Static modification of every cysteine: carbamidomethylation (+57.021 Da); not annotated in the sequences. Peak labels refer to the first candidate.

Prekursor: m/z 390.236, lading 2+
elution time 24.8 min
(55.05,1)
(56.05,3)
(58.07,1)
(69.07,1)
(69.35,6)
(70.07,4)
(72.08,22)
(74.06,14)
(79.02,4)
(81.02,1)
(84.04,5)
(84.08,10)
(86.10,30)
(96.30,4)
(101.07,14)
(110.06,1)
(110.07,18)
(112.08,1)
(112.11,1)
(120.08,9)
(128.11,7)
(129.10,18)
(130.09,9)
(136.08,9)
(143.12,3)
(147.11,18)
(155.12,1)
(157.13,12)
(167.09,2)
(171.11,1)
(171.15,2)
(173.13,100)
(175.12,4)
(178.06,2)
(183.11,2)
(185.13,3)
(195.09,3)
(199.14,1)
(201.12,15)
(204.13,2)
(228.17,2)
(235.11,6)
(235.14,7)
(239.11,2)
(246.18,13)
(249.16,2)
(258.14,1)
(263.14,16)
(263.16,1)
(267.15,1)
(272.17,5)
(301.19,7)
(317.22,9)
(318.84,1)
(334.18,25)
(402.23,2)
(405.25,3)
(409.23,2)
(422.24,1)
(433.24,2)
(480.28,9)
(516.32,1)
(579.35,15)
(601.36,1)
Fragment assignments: 72.08: imm. V, 74.06: a(1), 84.08: imm. K-NH3, 129.10: y(1)-H2O, 130.09: y(1)-NH3, 136.08: imm. Y, 143.12: internal AV-CO, 147.11: y(1), 171.11: internal AV, 171.15: internal VV-CO, 173.13: a(2), 183.11: b(2)-H2O, 199.14: internal VV, 201.12: b(2), 228.17: y(2)-H2O, 235.11: internal YA, 235.14: internal VY-CO, 246.18: y(2), 263.14: internal VY, 317.22: y(3), 334.18: internal VYA, 433.24: internal VVYA, 480.28: y(4), 579.35: y(5)
First choice: TVVYAVK, probability 0.99
Modifications: none
Molecular formula: C37H62N8O10
Share of listed intensity explained: 66%
Bond coverage: 5 of 6
From protein: NAD-dependent dihydropyrimidine dehydrogenase subunit PreT (preT, Q8X645)
Location: 387-393
Protein's organism: Escherichia coli
Observed mass: 778.457 Da
Stretches of unproven order: T1-V2

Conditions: Source organism: Escherichia coli. Digestion: trypsin. Setup: Q Exactive, HCD.